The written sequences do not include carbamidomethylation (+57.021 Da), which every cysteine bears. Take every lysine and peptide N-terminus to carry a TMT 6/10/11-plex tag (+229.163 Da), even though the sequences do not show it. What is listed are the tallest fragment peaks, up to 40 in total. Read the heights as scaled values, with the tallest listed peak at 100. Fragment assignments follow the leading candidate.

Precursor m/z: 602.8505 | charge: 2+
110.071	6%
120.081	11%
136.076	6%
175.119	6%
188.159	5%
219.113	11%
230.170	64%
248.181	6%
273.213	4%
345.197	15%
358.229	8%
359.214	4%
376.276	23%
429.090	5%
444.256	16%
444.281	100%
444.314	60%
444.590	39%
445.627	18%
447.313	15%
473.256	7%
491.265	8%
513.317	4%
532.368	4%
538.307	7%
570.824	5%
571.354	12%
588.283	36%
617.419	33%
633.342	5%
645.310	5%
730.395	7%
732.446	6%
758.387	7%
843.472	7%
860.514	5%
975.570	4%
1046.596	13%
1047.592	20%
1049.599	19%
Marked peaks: 376.276: y1; 447.313: y2; 617.419: y4; 732.446: y5; 345.197: b1; 473.256: b2; 588.283: b3; 645.310: b4; 758.387: b5; 843.472: y6-NH3; 730.395: a5; 230.170: intact tag
Candidate: DQN[Deamidated]GLAK - 0.99
Formula: C46[13C]8H91N11[15N]2O17
Calculated monoisotopic mass: 1203.6865 Da
Precursor error: -0.0 ppm
Source protein: Heterogeneous nuclear ribonucleoprotein A0 (Hnrnpa0, A0ABK0LU98)
Position in protein: 210-216
Precursor neutral mass: 1203.686 Da
Residues whose order the peaks leave open: none

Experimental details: The sample derives from Rattus norvegicus. Experimental condition: strain: INS-1E; material: cell lysate; medium: Krebs-Ringer bicarbonate HEPES buffer; multiplexed conditions: high glucose 16.7 mM and low glucose 2.5 mM at 5, 30 and 60 min. Proteolytic enzyme: trypsin. Instrument for these spectra: LTQ Orbitrap Elite.